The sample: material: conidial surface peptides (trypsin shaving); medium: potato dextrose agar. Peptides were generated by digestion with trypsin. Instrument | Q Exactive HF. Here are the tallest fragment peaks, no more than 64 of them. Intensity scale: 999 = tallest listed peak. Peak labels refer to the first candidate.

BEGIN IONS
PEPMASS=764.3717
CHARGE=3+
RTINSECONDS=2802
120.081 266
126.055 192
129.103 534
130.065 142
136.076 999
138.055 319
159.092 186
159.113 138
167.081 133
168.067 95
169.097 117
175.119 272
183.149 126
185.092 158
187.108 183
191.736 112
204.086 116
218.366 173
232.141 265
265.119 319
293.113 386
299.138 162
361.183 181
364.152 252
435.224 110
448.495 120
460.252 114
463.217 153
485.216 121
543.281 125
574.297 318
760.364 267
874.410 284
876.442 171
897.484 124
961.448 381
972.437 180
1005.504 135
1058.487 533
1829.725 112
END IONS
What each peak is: [(175.119, "y1 +R"), (232.141, "y2 +G"), (361.183, "y3 +E"), (460.252, "y4 +V"), (574.297, "y5 +N"), (760.364, "y6 +W"), (874.410, "y7 +N"), (961.448, "y8 +S"), (1058.487, "y9 +P"), (293.113, "b2 +YE"), (364.152, "b3 +A"), (463.217, "b4 +V"), (876.442, "b8"), (1005.504, "b9 +E"), (265.119, "a2"), (435.224, "a4"), (167.081, "int. PS-H2O"), (185.092, "int. PS"), (485.216, "int. PSNW"), (136.076, "Imm-Y"), (159.092, "Imm-W")]
Match: YEAVVKDAEVEPSNWNVEGR - high
Theoretical neutral mass: 2290.0866 Da
Mass error: +2.9 ppm
Intensity explained: 63%
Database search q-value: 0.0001
Peptide ends: one end was not made by the enzyme